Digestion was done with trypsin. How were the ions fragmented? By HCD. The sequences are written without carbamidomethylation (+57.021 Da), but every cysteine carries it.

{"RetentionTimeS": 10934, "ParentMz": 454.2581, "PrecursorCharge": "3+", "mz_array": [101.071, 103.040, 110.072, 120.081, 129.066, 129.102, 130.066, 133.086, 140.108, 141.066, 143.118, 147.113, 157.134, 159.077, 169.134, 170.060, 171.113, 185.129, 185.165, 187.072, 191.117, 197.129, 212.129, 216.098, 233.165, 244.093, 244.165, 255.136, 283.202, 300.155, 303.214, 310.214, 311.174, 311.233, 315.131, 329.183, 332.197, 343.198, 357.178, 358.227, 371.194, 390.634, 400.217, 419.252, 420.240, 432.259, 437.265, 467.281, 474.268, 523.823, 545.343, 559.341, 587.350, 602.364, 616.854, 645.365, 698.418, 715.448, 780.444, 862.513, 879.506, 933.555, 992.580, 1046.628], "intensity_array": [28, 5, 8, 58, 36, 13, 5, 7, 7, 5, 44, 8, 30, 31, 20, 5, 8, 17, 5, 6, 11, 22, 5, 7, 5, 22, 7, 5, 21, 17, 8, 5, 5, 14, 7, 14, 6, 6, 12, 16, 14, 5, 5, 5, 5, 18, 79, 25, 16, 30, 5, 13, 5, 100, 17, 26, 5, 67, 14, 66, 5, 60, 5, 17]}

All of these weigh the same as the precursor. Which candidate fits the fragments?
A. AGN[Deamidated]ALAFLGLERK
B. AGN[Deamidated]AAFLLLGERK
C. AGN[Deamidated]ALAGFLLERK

The answer is A. Matched ions (b and y): 17 for A, 14 for B and 15 for C.

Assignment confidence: 99%
Annotation:
147.113 y1
303.214 y2
432.259 y3
545.343 y4
602.364 y5
715.448 y6
358.227 y6++
862.513 y7
933.555 y8
467.281 y8++
523.823 y9++
559.341 y10++
616.854 y11++
645.365 y12++
129.066 b2
244.093 b3
315.131 b4
129.102 y1-H2O
698.418 y6-NH3
101.071 a2
216.098 a3
143.118 int LG-CO
157.134 int AL-CO
159.077 int N[Deamidated]A-CO
171.113 int LG
185.129 int AL
187.072 int N[Deamidated]A
300.155 int N[Deamidated]AL
332.197 int LAF
357.178 int GN[Deamidated]AL
371.194 int N[Deamidated]ALA
120.081 F immonium